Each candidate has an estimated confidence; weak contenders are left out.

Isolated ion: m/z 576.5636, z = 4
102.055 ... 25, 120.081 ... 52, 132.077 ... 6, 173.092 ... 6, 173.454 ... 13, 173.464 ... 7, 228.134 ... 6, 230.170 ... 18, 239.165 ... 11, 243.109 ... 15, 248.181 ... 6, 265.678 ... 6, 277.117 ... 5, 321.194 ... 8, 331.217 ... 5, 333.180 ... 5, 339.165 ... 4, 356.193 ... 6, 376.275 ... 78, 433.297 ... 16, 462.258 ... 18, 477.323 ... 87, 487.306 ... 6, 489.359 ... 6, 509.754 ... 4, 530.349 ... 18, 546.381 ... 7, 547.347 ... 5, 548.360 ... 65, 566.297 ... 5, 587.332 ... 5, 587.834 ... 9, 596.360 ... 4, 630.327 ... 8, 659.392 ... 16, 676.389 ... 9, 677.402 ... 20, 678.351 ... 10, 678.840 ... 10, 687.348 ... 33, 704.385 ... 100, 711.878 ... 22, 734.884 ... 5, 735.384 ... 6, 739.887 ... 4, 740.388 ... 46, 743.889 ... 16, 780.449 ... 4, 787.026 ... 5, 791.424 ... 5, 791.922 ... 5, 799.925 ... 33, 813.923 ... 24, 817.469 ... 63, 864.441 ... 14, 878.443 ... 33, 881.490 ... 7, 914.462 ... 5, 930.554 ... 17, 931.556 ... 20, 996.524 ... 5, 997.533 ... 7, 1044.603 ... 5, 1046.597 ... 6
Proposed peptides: {"(+229.16)-TMLELLNQLDGFEATK(+229.16) with a sodium ion in place of a proton (+21.982 Da) (unlocalised)": "90%"}
Source protein: 26S proteasome regulatory subunit 8 (PSMC5, P62195)
Precursor neutral mass: 2302.225 Da
Marked peaks:
b_4	704.39
y_2	477.32
y_1	376.28
y_3	548.36
b_5	817.47
imm(F)	120.08
y_10++	687.35
imm(E)	102.06
b_6 isotope	931.56
y_4	677.40
whole tag	230.17
y_3-H2O	530.35
b_2	462.26
b_6	930.55
y_4-H2O	659.39
y_11++	743.89
internal-NQ	243.11
y_2++	239.17
y_10-NH3++	678.84
a_4	676.39
y_9++	630.33
y_6	881.49
internal-AT	173.09
internal-LN	228.13
y_11-H2O++ isotope	735.38
y_3-H2O++	265.68
internal-LNQ	356.19
b_7	1044.60
y_12-NH3++	791.92
a_3	547.35
b_1	331.22
y_8++	566.30
internal-FE	277.12
y_12-H2O++	791.42
y_11-H2O++	734.88
y_7++	509.75

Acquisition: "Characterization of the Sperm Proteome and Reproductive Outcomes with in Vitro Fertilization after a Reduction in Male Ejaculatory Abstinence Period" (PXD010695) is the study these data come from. Sample from Homo sapiens. Cleaved with trypsin. The peptide ions were fragmented by HCD; the mass spectrometer was Orbitrap Fusion.